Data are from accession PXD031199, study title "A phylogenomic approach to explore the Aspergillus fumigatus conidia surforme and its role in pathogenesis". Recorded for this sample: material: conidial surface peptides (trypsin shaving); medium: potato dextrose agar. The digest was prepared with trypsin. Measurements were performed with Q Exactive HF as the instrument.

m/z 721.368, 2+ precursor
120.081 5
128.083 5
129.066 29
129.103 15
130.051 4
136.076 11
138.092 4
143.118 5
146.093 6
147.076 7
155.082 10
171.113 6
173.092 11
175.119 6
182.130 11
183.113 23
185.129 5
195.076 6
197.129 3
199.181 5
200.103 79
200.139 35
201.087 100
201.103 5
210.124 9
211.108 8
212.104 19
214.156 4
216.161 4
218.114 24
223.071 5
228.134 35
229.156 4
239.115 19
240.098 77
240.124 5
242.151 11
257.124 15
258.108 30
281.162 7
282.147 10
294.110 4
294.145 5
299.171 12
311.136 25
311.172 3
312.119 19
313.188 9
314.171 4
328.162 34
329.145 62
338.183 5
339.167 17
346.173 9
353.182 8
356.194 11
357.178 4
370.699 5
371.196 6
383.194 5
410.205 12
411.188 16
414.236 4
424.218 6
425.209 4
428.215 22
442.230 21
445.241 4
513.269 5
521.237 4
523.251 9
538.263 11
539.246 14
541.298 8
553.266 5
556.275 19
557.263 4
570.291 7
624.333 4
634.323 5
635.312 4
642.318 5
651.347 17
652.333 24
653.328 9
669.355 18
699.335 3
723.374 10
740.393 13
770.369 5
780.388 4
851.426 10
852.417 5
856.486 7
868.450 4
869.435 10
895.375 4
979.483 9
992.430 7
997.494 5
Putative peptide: QVAEQLAEQVQQA (prob. 99%)
Elemental formula: C60H100N18O23; Intensity explained: 67%
Fragment matches: [(143.118, "VA-28 internal"), (171.113, "VA internal"), (185.129, "LA internal"), (200.103, "y2-18"), (200.139, "a2"), (201.087, "y2-17"), (210.124, "b2-18"), (211.108, "b2-17"), (214.156, "QL-28 internal"), (218.114, "y2"), (228.134, "b2"), (240.098, "EQ-18 internal"), (242.151, "QL internal"), (257.124, "QQ internal"), (258.108, "EQ internal"), (281.162, "b3-18"), (282.147, "b3-17"), (299.171, "b3"), (313.188, "QLA internal"), (314.171, "LAE internal"), (328.162, "y3-18"), (329.145, "y3-17"), (339.167, "EQV-18 internal"), (346.173, "y3"), (356.194, "QVQ internal"), (357.178, "EQV internal"), (410.205, "b4-18"), (411.188, "b4-17"), (428.215, "b4"), (442.230, "AEQL internal"), (445.241, "y4"), (538.263, "b5-18"), (539.246, "b5-17"), (556.275, "b5"), (651.347, "b6-18"), (652.333, "b6-17"), (669.355, "b6"), (723.374, "b7-17"), (740.393, "b7"), (851.426, "b8-18"), (852.417, "b8-17"), (868.450, "y8-18"), (869.435, "b8"), (979.483, "b9-18"), (997.494, "b9")]